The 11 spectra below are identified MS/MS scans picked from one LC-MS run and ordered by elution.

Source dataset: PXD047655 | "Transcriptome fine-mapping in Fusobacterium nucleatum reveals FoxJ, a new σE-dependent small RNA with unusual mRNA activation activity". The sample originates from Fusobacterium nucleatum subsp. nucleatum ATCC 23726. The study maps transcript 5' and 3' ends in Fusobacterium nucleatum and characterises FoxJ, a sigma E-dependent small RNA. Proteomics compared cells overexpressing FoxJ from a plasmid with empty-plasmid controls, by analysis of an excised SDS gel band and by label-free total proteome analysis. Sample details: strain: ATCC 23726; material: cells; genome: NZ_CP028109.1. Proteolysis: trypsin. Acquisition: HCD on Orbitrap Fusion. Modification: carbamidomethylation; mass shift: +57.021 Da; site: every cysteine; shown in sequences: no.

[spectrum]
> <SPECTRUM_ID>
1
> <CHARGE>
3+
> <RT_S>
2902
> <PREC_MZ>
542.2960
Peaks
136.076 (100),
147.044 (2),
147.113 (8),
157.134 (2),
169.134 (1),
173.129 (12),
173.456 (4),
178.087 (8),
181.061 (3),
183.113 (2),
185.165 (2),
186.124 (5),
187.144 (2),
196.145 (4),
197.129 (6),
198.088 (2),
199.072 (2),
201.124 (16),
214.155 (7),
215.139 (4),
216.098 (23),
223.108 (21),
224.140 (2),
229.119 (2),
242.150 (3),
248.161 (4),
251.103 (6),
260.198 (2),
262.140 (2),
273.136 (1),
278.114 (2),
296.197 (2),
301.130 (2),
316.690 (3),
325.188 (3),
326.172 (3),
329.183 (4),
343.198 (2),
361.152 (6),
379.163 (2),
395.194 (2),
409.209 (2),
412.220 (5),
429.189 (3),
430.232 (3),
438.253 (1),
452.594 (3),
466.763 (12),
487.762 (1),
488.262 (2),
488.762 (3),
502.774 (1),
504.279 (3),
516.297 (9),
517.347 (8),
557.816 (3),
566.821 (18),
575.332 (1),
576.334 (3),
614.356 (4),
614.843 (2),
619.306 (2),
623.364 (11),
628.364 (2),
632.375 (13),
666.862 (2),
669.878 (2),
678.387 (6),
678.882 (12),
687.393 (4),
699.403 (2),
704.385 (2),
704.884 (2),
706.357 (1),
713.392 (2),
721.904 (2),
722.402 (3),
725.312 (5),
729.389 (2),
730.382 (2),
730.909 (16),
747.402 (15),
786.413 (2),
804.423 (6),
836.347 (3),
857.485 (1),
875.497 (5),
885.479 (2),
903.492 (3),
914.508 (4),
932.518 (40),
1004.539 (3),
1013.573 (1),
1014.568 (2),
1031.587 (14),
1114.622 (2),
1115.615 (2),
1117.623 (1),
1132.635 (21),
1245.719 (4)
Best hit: YSQITVGKDDRITK picked at isotope +1 0.99
Molecular formula: C70H118N20O24
Calculated mass: 1622.8628 Da
Assignments: Imm-Y 136.076, y8+ 932.518, internal SQ 216.098, y10+ 1132.635, a2+ 223.108, y10++ 566.821, internal TV 201.124, y13++ 730.909, y6+ 747.402, y9+ 1031.587, y5+ 632.375, y8++ 466.763, y12-NH3++ 678.882, internal TV-CO 173.129, y11++ 623.364, y9++ 516.297, y4+ 517.347, y1+ 147.113, internal QI-CO 214.155, internal IT-H2O 197.129, y12-H2O++ 678.387, b2+ 251.103, b3-H2O+ 361.152, y7+ 875.497, internal GK 186.124, internal SQI 329.183, y11+ 1245.719, internal IT 215.139, y2+ 248.161, y8-H2O+ 914.508, y12++ 687.393, y5++ 316.690, y13-NH3++ 722.402, y10-H2O++ 557.816, internal QIT-H2O 325.188, internal SQIT 430.232, internal QI 242.150, y13-H2O++ 721.904, internal IT-CO 187.144, internal TV-H2O 183.113, y10-NH3+ 1115.615, y6-NH3+ 730.382, y10-H2O+ 1114.622, y6-H2O+ 729.389, b3+ 379.163, internal QIT 343.198, internal SQ-H2O 198.088, y9-NH3+ 1014.568, y7++ 438.253, y7-H2O+ 857.485, y9-H2O+ 1013.573

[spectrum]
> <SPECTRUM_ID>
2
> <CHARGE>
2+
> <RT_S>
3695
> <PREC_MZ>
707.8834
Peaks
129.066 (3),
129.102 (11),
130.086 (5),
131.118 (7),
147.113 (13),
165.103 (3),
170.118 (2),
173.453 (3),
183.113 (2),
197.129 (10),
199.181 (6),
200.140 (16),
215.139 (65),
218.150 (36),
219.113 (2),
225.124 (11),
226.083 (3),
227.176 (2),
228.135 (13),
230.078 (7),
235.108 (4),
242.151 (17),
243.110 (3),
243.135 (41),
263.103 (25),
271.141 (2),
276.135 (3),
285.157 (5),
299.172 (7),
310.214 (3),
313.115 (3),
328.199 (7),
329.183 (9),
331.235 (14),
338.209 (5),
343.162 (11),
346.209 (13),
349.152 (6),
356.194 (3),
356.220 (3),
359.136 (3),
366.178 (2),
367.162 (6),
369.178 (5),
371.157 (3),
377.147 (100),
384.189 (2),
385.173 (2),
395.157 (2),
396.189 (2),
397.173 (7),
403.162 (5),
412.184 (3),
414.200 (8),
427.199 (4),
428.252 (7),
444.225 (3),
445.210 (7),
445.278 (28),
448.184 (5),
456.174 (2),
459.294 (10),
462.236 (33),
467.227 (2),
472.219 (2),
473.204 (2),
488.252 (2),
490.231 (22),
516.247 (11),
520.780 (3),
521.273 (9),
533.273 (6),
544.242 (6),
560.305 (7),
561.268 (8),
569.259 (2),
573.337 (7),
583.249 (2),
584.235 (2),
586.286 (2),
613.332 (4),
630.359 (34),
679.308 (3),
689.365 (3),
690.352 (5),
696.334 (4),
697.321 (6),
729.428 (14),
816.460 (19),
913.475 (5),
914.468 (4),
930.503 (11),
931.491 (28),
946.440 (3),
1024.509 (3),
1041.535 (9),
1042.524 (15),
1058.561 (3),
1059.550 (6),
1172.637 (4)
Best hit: EIIQN[+0.9840]SVGNLQAK 0.99
Molecular formula: C60H103N17O22
Calculated mass: 1413.7464 Da
Assignments: a2+ 215.139, b2+ 243.135, y2+ 218.150, y6+ 630.359, y9+ 931.491, y8+ 816.460, y2-H2O+ 200.140, y10-NH3+ 1042.524, y7+ 729.428, y1+ 147.113, y3+ 346.209, b2-H2O+ 225.124, y1-H2O+ 129.102, y4+ 459.294, y10-H2O+ 1041.535, y10-H2O++ 521.273, y3-NH3+ 329.183, y3-H2O+ 328.199, y5+ 573.337, y10+ 1059.550, b3-H2O+ 338.209, y1-NH3+ 130.086, internal GNL 285.157, y9-H2O+ 913.475, y9-NH3+ 914.468, y11+ 1172.637, y6-NH3+ 613.332, internal NLQ 356.194, b3+ 356.220, internal VGN 271.141

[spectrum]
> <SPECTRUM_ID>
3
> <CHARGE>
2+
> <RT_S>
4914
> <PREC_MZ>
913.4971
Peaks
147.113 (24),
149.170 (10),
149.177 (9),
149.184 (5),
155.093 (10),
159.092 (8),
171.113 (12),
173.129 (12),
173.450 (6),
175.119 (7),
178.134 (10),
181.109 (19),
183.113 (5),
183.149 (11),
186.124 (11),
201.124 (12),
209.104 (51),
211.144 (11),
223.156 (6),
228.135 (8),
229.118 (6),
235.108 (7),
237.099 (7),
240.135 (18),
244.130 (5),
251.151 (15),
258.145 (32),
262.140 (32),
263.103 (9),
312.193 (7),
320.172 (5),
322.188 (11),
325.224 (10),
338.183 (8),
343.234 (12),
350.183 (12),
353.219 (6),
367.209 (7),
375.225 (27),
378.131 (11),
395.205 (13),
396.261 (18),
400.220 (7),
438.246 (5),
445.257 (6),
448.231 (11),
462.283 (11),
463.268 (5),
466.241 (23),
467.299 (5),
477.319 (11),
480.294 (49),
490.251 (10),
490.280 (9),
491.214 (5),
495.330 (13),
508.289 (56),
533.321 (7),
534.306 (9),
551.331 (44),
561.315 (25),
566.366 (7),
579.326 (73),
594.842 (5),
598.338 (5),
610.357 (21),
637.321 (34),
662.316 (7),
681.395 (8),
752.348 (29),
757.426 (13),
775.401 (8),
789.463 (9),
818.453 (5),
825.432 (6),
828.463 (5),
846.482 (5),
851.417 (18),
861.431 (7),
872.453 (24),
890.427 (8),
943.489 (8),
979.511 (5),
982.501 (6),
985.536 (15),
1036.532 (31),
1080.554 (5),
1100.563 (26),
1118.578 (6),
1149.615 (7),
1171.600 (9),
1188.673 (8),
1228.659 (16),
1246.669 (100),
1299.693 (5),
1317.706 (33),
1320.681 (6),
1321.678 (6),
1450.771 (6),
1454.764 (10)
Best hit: LGSIHAPIGKVDFDLDK picked at isotope +1 0.99
Molecular formula: C83H133N21O25
Calculated mass: 1823.9781 Da
Assignments: y11+ 1246.669, b6+ 579.326, b5+ 508.289, internal HA 209.104, a5+ 480.294, a6+ 551.331, y5+ 637.321, y12+ 1317.706, b3+ 258.145, y2+ 262.140, y9+ 1036.532, y6+ 752.348, y3+ 375.225, b6-H2O+ 561.315, y1+ 147.113, internal PIGKVD 610.357, internal HA-CO 181.109, y7+ 851.417, internal PIGK 396.261, b3-H2O+ 240.135, y11-H2O+ 1228.659, internal IH 251.151, internal PIGKV 495.330, internal GSIH 395.205, internal SI 201.124, internal SI-CO 173.129, b2+ 171.113, internal GK 186.124, internal PI 211.144, internal DFD 378.131, internal IHA 322.188, internal PI-CO 183.149, y13+ 1454.764, y4+ 490.251, b5-H2O+ 490.280, internal DF 263.103, b8+ 789.463, internal SIH 338.183, b12+ 1188.673, y10+ 1149.615, internal GKVD 400.220, internal DF-CO 235.108, b4-H2O+ 353.219, internal DL 229.118, b14+ 1450.771, internal IH-CO 223.156, internal DFDL 491.214, y8+ 979.511, internal SI-H2O 183.113, b12++ 594.842, b9+ 846.482, internal SIH-H2O 320.172, y2-H2O+ 244.130, y12-H2O+ 1299.693

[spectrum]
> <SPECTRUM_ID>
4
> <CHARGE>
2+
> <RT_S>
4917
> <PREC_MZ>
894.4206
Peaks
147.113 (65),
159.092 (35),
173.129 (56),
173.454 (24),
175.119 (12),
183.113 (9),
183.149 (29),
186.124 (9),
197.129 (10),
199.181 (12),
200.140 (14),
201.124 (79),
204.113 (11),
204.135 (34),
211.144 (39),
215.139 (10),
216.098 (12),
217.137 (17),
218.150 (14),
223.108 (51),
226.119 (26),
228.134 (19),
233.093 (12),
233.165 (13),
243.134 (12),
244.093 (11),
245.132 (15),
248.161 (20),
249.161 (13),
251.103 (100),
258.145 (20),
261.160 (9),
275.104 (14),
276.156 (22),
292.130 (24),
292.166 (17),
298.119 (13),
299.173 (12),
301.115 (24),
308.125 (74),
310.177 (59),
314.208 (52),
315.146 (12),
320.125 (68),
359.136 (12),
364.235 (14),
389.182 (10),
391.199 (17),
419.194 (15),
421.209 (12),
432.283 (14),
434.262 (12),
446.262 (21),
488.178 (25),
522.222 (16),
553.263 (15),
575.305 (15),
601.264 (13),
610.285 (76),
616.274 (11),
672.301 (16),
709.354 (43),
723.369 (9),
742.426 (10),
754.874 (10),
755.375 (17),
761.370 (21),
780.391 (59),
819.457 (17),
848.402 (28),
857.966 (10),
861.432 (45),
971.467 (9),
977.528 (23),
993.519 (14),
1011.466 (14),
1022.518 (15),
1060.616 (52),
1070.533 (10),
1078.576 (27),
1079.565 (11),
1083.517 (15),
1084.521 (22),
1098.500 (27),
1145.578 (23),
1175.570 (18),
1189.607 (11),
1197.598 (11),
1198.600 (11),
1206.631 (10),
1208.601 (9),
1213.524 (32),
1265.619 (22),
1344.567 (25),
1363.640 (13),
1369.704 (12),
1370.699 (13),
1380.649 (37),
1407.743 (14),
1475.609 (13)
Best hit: DYKN[+0.9840]GWEIAVGNEYK picked at isotope +1 0.90
Molecular formula: C81H115N19O27
Calculated mass: 1785.8210 Da
Assignments: a2+ 251.103, y5+ 610.285, y1+ 147.113, y7+ 780.391, y2+ 310.177, y6+ 709.354, y12+ 1380.649, Imm-W 159.092, internal N[+0.9840]GWE 488.178, internal GNE 301.115, y11+ 1265.619, internal AVG 228.134, y2-H2O+ 292.166, y13++ isotope 755.375, b4+ 522.222, y4+ 553.263, y9+ 1022.518, internal N[+0.9840]GW 359.136, y3-H2O+ 421.209, b3-H2O+ 389.182, y13++ 754.874, y10+ 1208.601

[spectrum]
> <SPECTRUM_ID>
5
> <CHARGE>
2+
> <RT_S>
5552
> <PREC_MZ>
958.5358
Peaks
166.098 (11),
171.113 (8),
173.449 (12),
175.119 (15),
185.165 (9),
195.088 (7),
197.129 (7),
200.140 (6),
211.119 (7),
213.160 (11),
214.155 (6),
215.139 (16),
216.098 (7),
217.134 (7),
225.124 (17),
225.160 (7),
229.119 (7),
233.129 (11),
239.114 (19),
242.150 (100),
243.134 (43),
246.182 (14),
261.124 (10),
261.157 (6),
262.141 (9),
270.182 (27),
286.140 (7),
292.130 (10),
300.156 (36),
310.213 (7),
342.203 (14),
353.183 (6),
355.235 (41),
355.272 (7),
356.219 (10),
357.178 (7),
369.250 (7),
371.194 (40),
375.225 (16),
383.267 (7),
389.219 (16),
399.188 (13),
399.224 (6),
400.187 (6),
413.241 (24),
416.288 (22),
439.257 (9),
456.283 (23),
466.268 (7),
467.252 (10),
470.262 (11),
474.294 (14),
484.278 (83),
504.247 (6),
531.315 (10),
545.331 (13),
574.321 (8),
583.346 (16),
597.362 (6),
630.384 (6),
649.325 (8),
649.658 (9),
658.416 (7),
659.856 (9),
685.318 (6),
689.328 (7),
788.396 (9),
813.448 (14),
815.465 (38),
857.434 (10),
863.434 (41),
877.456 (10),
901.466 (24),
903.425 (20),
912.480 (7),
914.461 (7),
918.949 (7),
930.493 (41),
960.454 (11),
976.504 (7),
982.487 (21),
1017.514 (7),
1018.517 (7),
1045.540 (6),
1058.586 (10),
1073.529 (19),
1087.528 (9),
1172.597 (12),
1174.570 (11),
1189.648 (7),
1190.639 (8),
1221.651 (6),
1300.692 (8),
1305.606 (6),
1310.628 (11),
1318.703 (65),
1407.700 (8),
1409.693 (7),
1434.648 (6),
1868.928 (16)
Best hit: LQLEIPYKN[+0.9840]GQVDGLVK picked at isotope +1 0.90
Molecular formula: C87H143N21O27
Calculated mass: 1914.0462 Da
Assignments: b2+ 242.150, b4+ 484.278, y12+ 1318.703, b3+ 355.235, y9+ 930.493, internal QLE 371.194, y8+ 815.465, internal GLV 270.182, a4+ 456.283, y4+ 416.288, b2-NH3+ 225.124, internal PYK 389.219, y2+ 246.182, y5+ 531.315, internal LEI 356.219, y10+ 1058.586, b4-NH3+ 467.252, y12++ 659.856, y12-H2O+ 1300.692, internal DGL 286.140, y9-H2O+ 912.480, b4-H2O+ 466.268, internal PYKN[+0.9840]GQ 689.328, a2+ 214.155, b5+ 597.362, internal QLE-H2O 353.183, y11+ 1221.651, internal N[+0.9840]GQV 400.187, internal PYKN[+0.9840] 504.247, y6+ 630.384

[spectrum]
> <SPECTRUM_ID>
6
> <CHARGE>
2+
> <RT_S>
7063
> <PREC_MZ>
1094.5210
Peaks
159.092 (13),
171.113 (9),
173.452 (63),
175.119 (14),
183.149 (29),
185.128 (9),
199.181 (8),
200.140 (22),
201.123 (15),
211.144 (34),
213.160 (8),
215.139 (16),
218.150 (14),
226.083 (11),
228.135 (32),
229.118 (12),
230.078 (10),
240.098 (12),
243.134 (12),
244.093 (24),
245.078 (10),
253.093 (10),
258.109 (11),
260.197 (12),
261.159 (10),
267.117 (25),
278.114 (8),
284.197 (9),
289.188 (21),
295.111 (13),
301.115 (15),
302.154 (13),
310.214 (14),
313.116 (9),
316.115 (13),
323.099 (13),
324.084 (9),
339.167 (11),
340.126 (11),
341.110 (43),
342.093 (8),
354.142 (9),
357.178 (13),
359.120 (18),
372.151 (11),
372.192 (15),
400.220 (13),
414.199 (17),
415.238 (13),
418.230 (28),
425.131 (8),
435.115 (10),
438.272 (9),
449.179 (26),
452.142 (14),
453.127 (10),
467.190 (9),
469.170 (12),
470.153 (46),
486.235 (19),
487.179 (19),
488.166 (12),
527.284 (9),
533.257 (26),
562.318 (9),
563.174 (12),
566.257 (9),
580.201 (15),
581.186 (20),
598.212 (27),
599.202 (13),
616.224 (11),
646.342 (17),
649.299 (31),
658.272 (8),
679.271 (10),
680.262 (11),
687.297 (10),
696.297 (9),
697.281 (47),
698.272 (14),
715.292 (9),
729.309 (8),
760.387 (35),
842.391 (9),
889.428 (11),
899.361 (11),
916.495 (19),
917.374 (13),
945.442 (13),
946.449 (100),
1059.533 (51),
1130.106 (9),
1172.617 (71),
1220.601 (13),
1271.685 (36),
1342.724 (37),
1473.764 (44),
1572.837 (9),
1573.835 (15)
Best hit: ENN[+0.9840]EQVMAVLIGENLDEAAK 0.90; or EN[+0.9840]NEQVMAVLIGENLDEAAK 0.05
Molecular formula: C91H150N24O36S
Calculated mass: 2187.0365 Da
Assignments, assuming the first: y9+ 946.449, y11+ 1172.617, y10+ 1059.533, b6-H2O+ 697.281, b4-H2O+ 470.153, y14+ 1473.764, b3-H2O+ 341.110, y13+ 1342.724, y12+ 1271.685, y7+ 760.387, internal QV 228.135, y4+ 418.230, b5-H2O+ 598.212, y5+ 533.257, b2+ 244.093, y2-H2O+ 200.140, y3+ 289.188, internal NN[+0.9840]EQ 487.179, b3+ 359.120, internal IGEN 414.199, y6+ 646.342, internal GEN 301.115, y15+ isotope 1573.835, y2-NH3+ 201.123, y2+ 218.150, internal VMA 302.154, internal EQV 357.178, internal DEA 316.115, b5-NH3+ 599.202, b8+ 917.374, y4-H2O+ 400.220, internal MAVL 415.238, internal LD 229.118, b4+ 488.166, internal EQ-H2O 240.098, b5+ 616.224, internal EQ 258.109, b2-H2O+ 226.083, b8-H2O+ 899.361, internal EQV-H2O 339.167, y8+ 889.428, a6+ 687.297, internal N[+0.9840]E 245.078, internal NN[+0.9840] 230.078, b6+ 715.292, internal AVL 284.197, y15+ 1572.837, internal AV 171.113, internal VL 213.160, b3-NH3+ 342.093

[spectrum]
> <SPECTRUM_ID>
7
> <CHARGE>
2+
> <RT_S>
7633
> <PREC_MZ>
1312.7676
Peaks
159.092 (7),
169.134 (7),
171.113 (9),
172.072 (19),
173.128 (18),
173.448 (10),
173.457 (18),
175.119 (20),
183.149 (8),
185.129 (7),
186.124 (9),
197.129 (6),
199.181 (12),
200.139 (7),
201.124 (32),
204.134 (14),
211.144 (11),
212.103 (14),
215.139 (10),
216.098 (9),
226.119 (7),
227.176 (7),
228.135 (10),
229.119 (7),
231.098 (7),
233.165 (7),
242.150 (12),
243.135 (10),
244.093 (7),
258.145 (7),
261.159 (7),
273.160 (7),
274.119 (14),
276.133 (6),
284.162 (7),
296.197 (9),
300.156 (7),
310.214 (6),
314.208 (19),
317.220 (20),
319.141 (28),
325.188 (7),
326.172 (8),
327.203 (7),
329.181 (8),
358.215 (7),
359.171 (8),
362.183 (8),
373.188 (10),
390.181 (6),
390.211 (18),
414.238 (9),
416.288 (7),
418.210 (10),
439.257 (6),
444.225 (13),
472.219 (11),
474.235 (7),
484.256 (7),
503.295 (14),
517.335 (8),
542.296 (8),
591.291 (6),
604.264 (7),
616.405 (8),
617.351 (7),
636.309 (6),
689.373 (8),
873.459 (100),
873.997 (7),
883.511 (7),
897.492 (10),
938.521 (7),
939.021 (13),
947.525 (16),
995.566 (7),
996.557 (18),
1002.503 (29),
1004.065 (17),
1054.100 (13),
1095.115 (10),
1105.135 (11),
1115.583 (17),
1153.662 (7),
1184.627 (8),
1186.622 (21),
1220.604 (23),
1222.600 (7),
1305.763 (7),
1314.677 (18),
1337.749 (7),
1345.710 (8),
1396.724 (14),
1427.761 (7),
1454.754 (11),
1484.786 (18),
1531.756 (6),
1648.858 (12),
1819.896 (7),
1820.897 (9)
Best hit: GKLDGAAQRVPVITGSITELVTVLGK picked at isotope +2 0.90
Molecular formula: C116H204N32O36
Calculated mass: 2621.5116 Da
Assignments: y3+ 317.220, b10+ 996.557, b20++ 1004.065, b19++ 947.525, y2+ 204.134, b19-NH3++ 939.021, b9+ 897.492, b22-H2O++ 1095.115, b2+ 186.124, b4+ 414.238, y5+ 517.335, b6+ 542.296, y6+ 616.405, b19-H2O++ 938.521, b20-NH3++ 995.566, b13+ 1305.763, b18-H2O++ 873.997, y4+ 416.288, b23++ 1153.662

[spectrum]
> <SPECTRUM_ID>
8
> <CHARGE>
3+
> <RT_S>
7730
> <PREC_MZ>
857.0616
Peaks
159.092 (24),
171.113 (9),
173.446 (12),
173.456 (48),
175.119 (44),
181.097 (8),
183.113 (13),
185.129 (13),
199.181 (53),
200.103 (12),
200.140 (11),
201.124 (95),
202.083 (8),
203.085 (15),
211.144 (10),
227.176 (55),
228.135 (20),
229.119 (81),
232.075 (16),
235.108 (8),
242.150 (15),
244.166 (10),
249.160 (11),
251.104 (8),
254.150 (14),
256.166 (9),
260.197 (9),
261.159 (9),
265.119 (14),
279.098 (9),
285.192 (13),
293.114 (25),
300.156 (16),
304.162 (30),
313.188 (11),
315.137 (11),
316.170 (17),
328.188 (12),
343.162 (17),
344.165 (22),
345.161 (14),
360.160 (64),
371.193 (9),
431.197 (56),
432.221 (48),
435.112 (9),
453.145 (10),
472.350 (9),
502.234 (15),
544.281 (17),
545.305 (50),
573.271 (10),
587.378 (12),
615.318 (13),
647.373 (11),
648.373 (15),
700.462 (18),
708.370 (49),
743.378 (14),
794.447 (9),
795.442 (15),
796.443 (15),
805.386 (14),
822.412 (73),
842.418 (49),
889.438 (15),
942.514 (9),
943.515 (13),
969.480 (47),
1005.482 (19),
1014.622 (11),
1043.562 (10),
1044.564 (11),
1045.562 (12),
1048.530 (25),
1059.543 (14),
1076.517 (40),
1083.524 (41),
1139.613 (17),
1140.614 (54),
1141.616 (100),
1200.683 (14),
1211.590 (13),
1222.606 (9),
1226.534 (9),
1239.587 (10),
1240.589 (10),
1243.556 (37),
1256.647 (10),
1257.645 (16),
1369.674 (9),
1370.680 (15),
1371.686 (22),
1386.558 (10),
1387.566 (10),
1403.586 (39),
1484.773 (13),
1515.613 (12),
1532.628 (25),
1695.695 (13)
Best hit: DIM[+15.9949]ALAAGLYECCNFNYLQER picked at isotope +2 0.90
Molecular formula: C110H167N29O36S3
Calculated mass: 2566.1291 Da
Assignments: a2+ 201.124, b2+ 229.119, y6+ 822.412, y4+ 545.305, y5+ 708.370, y3+ 432.221, y7+ 969.480, y1+ 175.119, y8+ 1083.524, y10+ 1403.586, y9+ 1243.556, y2+ 304.162, y11+ 1532.628, internal AGL 242.150, y6-NH3+ 805.386, y12+ 1695.695, internal AAG 200.103, y11-NH3+ 1515.613, internal LAAG 313.188, y10-NH3+ isotope 1387.566, y10-NH3+ 1386.558, internal YEC 453.145, internal ALA 256.166, internal CCN 435.112, internal LQE 371.193

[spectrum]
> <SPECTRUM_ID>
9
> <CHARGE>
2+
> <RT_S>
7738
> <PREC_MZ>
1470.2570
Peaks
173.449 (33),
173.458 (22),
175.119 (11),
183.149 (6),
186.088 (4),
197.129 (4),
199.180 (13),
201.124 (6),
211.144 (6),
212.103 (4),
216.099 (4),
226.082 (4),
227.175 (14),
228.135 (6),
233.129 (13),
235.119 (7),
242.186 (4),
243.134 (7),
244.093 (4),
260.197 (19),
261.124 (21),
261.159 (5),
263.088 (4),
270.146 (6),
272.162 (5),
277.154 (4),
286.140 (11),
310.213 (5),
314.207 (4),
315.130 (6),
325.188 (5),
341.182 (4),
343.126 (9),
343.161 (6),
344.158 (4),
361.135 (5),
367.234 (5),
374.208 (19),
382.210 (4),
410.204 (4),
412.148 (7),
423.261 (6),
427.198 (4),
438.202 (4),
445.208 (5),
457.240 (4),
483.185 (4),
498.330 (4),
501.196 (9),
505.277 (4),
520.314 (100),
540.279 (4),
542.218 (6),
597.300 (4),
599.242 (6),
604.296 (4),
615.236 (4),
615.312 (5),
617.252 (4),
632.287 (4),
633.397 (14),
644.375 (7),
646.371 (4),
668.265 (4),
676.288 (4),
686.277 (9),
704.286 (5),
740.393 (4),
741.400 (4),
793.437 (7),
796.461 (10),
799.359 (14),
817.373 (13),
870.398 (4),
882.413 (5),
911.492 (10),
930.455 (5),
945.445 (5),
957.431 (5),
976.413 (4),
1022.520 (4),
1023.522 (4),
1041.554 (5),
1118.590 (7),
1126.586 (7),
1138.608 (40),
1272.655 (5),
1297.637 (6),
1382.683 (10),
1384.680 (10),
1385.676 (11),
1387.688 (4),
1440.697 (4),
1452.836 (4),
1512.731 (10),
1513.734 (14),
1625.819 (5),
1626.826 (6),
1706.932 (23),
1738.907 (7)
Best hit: IISN[+0.9840]GTSAGGALSALLGASGNSQDYLPYLK 0.90
Molecular formula: C129H207N33O45
Calculated mass: 2938.4924 Da
Assignments: y4+ 520.314, y2+ 260.197, internal YLP 374.208, y5+ 633.397, y14+ isotope 1513.734, b2+ 227.175, a2+ 199.180, y12+ isotope 1385.676, y12+ 1384.680, y7+ 911.492, y6+ 796.461, y14+ 1512.731, y9+ 1126.586, y16+ 1738.907, y15+ isotope 1626.826, y11+ 1297.637, y3+ 423.261, internal ALS 272.162, b11+ 930.455, y15+ 1625.819, internal SN[+0.9840]GT 361.135, internal AGG 186.088, b3+ 314.207, y2-H2O+ 242.186, y8-NH3+ isotope 1023.522, internal SAG 216.099, y8-NH3+ 1022.520

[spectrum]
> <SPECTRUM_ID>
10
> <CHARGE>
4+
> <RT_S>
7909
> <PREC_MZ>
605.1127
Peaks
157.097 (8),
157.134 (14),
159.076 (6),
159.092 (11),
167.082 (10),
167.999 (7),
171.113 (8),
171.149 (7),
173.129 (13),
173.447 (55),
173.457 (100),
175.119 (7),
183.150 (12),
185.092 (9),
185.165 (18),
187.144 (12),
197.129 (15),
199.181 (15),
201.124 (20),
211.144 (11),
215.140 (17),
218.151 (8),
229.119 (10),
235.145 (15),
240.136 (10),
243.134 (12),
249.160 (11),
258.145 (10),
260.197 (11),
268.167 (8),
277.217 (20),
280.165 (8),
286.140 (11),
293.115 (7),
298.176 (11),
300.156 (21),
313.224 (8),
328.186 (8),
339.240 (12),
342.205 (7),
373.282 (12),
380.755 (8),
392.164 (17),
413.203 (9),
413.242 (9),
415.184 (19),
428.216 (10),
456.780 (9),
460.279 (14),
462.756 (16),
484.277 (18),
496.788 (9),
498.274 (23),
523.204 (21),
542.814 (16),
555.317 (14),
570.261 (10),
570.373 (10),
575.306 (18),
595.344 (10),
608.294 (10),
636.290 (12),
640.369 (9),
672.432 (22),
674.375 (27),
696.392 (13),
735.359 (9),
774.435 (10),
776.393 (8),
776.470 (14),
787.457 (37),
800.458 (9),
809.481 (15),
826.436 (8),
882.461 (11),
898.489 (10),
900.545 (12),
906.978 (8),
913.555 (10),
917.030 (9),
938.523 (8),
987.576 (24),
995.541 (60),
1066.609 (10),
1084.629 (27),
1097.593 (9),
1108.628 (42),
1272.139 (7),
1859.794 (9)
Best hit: PIKIEDLDAIILPSLNGLELIK 0.90
Molecular formula: C112H193N25O33
Calculated mass: 2416.4193 Da
Assignments: b9+ 995.541, b10+ 1108.628, b9++ 498.274, y6+ 672.432, internal LDA 300.156, internal DLDA 415.184, b8++ 462.756, b7+ 809.481, b6+ 696.392, y3++ 187.144, a2+ 183.150, b3+ 339.240, y3+ 373.282, internal LPS 298.176, y2+ 260.197, b2+ 211.144, y10-NH3+ 1066.609, internal LDAI 413.242, internal LPS-H2O 280.165, b4-NH3++ 218.151

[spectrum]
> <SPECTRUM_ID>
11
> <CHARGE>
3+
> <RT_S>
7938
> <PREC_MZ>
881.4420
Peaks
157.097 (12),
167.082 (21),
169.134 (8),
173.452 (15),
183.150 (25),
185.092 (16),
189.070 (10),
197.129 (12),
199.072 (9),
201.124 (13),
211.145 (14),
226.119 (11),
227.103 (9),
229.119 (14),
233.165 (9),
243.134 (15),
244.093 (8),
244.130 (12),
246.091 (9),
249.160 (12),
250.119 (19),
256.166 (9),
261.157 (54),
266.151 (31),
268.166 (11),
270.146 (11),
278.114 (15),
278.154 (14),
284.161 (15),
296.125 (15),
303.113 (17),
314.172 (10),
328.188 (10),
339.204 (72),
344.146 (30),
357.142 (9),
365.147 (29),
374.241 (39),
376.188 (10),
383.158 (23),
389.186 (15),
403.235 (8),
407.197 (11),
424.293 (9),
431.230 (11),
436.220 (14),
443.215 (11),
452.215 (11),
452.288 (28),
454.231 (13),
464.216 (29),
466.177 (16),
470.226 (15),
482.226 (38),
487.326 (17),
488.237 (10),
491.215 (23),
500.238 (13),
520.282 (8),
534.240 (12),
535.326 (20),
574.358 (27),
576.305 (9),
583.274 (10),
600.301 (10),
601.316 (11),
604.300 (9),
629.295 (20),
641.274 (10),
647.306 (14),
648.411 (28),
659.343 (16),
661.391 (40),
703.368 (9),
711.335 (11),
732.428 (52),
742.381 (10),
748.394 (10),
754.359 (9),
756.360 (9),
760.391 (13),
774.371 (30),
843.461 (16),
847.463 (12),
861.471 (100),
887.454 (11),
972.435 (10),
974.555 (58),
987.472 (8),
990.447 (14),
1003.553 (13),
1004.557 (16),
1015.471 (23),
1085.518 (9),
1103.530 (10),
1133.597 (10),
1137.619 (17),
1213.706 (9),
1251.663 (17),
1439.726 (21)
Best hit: ESPSVFLDDLVGMNYIEASSLLNK picked at isotope +1 0.99
Molecular formula: C117H185N27O40S
Calculated mass: 2640.2993 Da
Assignments: y8+ 861.471, y9+ 974.555, y2+ 261.157, y7+ 732.428, y6+ 661.391, y3+ 374.241, b5-H2O+ 482.226, internal PSV-H2O 266.151, internal LDD 344.146, y5+ 574.358, internal FLDD 491.215, b4-H2O+ 383.158, y13+ 1439.726, b6-H2O+ 629.295, y11+ 1251.663, y4+ 487.326, internal GMN 303.113, y10+ 1137.619, internal PSVFLD 659.343, y8-H2O+ 843.461, internal GMNY 466.177, internal PSV 284.161, b3-H2O+ 296.125, b6+ 647.306, b9+ 990.447, b7+ 760.391, b5+ 500.238, y2-NH3+ 244.130, internal PSVF 431.230, internal DDLV 443.215, b7-H2O+ 742.381, internal FLD 376.188, internal IEA 314.172, b10+ 1103.530, internal DLV 328.188, b9-H2O+ 972.435, b2-H2O+ 199.072, b10-H2O+ 1085.518